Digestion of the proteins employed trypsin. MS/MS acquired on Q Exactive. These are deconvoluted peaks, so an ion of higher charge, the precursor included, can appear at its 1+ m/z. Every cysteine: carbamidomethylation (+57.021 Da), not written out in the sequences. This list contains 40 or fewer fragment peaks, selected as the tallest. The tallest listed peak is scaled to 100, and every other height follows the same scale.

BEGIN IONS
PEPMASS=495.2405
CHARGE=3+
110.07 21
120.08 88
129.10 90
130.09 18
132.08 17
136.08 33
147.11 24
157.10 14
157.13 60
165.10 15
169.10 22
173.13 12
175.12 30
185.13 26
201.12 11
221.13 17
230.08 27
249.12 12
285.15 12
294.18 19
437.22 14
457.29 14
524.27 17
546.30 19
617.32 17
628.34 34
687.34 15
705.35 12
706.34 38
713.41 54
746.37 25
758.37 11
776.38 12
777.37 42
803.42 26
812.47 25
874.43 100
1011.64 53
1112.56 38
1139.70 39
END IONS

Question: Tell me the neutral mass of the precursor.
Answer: In daltons, 1482.700, from (m/z − 1.00728) × 3.

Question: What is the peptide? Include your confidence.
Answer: NQEPEKAYTEFK
Match probability: 99%

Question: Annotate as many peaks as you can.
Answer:
y(1)	147.11
y(2)	294.18
y(4)	524.27
y(5)	687.34
y(6)	758.37
y(9)	1112.56
y(1)-H2O	129.10
y(1)-NH3	130.09
Imm-F	120.08
Imm-Y	136.08